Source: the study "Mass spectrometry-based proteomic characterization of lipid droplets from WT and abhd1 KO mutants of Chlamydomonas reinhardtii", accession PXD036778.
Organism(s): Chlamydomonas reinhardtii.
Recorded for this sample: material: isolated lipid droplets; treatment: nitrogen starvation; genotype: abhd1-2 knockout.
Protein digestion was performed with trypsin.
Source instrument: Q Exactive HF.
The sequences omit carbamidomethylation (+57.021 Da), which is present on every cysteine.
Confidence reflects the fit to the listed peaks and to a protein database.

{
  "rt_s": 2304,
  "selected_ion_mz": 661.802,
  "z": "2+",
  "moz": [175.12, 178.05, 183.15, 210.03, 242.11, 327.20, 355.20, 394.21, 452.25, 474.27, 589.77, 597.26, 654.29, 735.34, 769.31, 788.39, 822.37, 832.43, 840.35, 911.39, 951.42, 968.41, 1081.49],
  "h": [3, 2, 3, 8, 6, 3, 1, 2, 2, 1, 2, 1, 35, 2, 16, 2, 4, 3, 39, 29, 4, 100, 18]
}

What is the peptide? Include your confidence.
SGPLGAADGGYSDR
Certainty: confident, 99%
Runners-up: none found

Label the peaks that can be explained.
m/z 968.41: y10
m/z 840.35: y8
m/z 654.29: y6
m/z 911.39: y9
m/z 1081.49: y11
m/z 769.31: y7
m/z 242.11: b3
m/z 175.12: y1
m/z 327.20: a4
m/z 394.21: b5-18
m/z 589.77: y12^2+
m/z 355.20: b4

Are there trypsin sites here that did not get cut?
Zero.

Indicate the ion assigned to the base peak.
Identity of m/z 968.41: y10 - the last 10 residues (GAADGGYSDR), charge 1+.

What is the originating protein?
Serine aminopeptidase S33 domain-containing protein (CHLRE_17g718600v5, A0A2K3CQ50), residues 96 to 109.

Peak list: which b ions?
b3 and b4.